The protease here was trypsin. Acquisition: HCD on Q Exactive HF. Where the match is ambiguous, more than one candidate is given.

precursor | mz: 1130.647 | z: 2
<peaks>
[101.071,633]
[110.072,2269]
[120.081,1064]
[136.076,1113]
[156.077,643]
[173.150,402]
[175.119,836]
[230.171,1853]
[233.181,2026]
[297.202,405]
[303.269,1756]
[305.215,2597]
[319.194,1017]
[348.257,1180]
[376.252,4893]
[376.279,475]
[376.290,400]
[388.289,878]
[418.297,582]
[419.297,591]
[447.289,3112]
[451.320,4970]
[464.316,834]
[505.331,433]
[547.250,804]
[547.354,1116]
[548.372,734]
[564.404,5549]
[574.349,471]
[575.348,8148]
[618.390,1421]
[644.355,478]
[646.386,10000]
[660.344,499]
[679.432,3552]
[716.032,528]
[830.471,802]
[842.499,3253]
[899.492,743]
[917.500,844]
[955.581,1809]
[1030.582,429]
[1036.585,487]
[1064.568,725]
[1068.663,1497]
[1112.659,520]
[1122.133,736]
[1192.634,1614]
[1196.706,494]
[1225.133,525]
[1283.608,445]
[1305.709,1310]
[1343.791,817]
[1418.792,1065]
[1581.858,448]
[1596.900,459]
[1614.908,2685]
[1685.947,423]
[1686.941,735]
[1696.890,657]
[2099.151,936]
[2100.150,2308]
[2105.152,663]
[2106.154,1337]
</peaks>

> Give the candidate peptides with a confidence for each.
(+304.21)-AAQAPSSFQLLYDLK(+304.21)
Assignment confidence: confident, 99%

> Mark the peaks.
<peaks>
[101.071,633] imm. Q
[110.072,2269] ?
[120.081,1064] imm. F
[136.076,1113] imm. Y
[156.077,643] ?
[173.150,402] ?
[175.119,836] ?
[230.171,1853] ?
[233.181,2026] ?
[297.202,405] ?
[303.269,1756] ?
[305.215,2597] whole tag
[319.194,1017] ?
[348.257,1180] a1
[376.252,4893] b1
[376.279,475] ?
[376.290,400] ?
[388.289,878] ?
[418.297,582] ?
[419.297,591] a2
[447.289,3112] b2
[451.320,4970] y1
[464.316,834] ?
[505.331,433] ?
[547.250,804] internal PSSFQ
[547.354,1116] a3
[548.372,734] ?
[564.404,5549] y2
[574.349,471] ?
[575.348,8148] b3
[618.390,1421] a4
[644.355,478] ?
[646.386,10000] b4
[660.344,499] ?
[679.432,3552] y3
[716.032,528] ?
[830.471,802] b6
[842.499,3253] y4
[899.492,743] b7-H2O
[917.500,844] b7
[955.581,1809] y5
[1030.582,429] ?
[1036.585,487] ?
[1064.568,725] b8
[1068.663,1497] y6
[1112.659,520] ?
[1122.133,736] p-NH3^2+
[1192.634,1614] b9
[1196.706,494] ?
[1225.133,525] ?
[1283.608,445] ?
[1305.709,1310] b10
[1343.791,817] y8
[1418.792,1065] b11
[1581.858,448] b12
[1596.900,459] y11-H2O
[1614.908,2685] y11
[1685.947,423] y12
[1686.941,735] y12 isotope
[1696.890,657] b13
[2099.151,936] ?
[2100.150,2308] ?
[2105.152,663] ?
[2106.154,1337] ?
</peaks>